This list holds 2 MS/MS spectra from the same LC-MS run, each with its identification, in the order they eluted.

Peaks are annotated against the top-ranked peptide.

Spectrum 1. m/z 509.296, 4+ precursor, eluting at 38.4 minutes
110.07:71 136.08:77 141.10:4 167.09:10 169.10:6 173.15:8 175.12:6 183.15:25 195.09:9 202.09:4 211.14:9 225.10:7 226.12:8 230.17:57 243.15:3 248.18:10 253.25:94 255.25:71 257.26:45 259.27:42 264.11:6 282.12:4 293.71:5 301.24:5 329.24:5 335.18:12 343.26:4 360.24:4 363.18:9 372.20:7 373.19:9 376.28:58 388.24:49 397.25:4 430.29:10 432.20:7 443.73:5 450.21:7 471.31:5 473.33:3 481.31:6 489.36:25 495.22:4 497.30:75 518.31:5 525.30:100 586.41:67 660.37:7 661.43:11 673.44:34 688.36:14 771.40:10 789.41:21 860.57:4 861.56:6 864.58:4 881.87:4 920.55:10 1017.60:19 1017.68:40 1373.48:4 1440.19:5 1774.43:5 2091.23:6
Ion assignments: 376.28 (y1 +K(tmt)), 489.36 (y2 +L), 586.41 (y3 +P), 293.71 (y3++), 673.44 (y4 +S), 518.31 (y8++), 388.24 (b2 +(tmt)-TG), 525.30 (b3 +H), 688.36 (b4 +Y), 789.41 (b5 +T), 443.73 (b6++ +P), 920.55 (y7-H2O), 1017.60 (y8-H2O), 771.40 (b5-H2O), 360.24 (a2), 497.30 (a3), 660.37 (a4), 141.10 (int(PA-CO)), 167.09 (int(GH-CO)), 169.10 (int(PA)), 183.15 (int(PL-CO)), 195.09 (int(GH)), 211.14 (int(PL)), 225.10 (int(HS)), 226.12 (int(PAG)), 264.11 (int(GHS-H2O)), 282.12 (int(GHS)), 363.18 (int(PAGH)), 450.21 (int(PAGHS)), 110.07 (imm H), 136.08 (imm Y), 230.17 (whole tag)
Proposed peptide: (tmt)-TGHYTPLPAGHSPLK(tmt) (secure)
Calculated mass: 2033.1464 Da
Share of listed intensity explained: 64%
Cleavages seen: 10 of 14

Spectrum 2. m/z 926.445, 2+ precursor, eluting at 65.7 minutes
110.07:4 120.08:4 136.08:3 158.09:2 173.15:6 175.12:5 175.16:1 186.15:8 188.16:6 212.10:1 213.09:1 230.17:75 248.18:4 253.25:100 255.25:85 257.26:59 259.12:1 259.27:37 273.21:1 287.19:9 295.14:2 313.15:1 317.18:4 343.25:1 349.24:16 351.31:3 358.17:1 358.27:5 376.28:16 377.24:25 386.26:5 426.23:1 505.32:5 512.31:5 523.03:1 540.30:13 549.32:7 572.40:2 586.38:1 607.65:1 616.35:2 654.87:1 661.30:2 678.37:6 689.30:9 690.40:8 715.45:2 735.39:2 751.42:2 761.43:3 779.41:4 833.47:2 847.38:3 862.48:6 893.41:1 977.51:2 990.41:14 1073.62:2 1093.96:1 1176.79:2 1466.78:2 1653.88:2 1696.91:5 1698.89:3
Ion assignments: 376.28 (y1 +K[+229.1629]), 505.32 (y2 +E), 690.40 (y4 +GQ), 761.43 (y5 +A), 862.48 (y6 +T), 977.51 (y7 +D), 377.24 (b1 +[+229.1629]-F), 540.30 (b2 +Y), 689.30 (b3 +C[+45.9877]), 990.41 (b5 +WD), 358.27 (y1-H2O), 616.35 (y3-NH3), 349.24 (a1), 512.31 (a2), 661.30 (a3), 358.17 (int(TAGQ)), 120.08 (imm F), 136.08 (imm Y), 230.17 (whole tag)
Proposed peptide: [+229.1629]-FYC[+45.9877]WDTAGQEK[+229.1629] (probable)
Probably mixed in: (tmt)-GVYETPGGTILFAAAR (2+), giving 175.12 (y1), 386.26 (b2), 549.32 (b3), 678.37 (b4), 779.41 (b5), 1073.62 (y11)

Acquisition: This sample is of Lathyrus oleraceus subsp. oleraceus origin. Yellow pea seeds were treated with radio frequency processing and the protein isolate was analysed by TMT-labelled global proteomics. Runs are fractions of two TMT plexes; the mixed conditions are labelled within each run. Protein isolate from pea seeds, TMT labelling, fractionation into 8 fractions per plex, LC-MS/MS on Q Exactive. Sample details: material: seed protein isolate. Digestion protease: trypsin. For these measurements the instrument was Q Exactive.